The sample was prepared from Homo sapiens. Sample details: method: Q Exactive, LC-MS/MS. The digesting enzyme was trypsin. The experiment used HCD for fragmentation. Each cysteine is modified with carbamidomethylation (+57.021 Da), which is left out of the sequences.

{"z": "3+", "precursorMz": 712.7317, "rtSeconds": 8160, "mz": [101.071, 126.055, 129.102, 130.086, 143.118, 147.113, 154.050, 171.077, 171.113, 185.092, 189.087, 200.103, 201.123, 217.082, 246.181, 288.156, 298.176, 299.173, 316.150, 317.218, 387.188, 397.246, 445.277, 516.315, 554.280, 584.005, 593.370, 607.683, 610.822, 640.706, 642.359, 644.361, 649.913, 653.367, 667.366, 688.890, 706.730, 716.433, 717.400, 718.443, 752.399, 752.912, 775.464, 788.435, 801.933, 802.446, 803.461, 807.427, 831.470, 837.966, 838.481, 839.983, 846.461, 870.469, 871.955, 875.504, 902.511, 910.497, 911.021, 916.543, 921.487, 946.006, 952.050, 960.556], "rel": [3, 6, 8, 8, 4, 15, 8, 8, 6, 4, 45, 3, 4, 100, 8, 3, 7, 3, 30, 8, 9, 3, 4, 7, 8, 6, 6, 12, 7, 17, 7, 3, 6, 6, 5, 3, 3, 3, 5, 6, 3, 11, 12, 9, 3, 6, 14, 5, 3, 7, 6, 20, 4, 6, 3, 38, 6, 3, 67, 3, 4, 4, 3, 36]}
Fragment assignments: Imm-Q = 101.071, y1-18 = 129.102, y1-17 = 130.086, internal-VA-28 = 143.118, y1 = 147.113, internal-VA = 171.113, a2 = 189.087, internal-AQ = 200.103, internal-LS = 201.123, b2 = 217.082, y2 = 246.181, a3 = 288.156, internal-VAQ = 299.173, b3 = 316.150, y3 = 317.218, b4 = 387.188, y4 = 445.277, y5 = 516.315, b10(2+) = 554.280, y11(2+) = 593.370, y17(3+) = 607.683, b11(2+) = 610.822, y18(3+) = 640.706, y12(2+) = 649.913, b12(2+) = 667.366, p-18(3+) = 706.730, y7 = 716.433, y13(2+) = 718.443, b14-18(2+) = 752.399, y14(2+) = 775.464, b15-18(2+) = 801.933, y8 = 803.461, y15-17(2+) = 831.470, y15(2+) = 839.983, b16(2+) = 846.461, y16(2+) = 875.504, y17-17(2+) = 902.511, y17(2+) = 911.021, y9 = 916.543, b18(2+) = 946.006, y18-17(2+) = 952.050, y18(2+) = 960.556
Suggested sequence: SEVAAENHLRLLSTVAQAVK
Estimated probability: 0.99
Chemical formula: C92H158N28O30
Mass error: +1.6 ppm
Matched intensity: 82%
Cleavages seen: 17 of 19
Protein: Protein disulfide-isomerase A5 (PDIA5, Q14554)
Protein positions: 56-75
Stretches of unproven order: S1-E2, T14-V15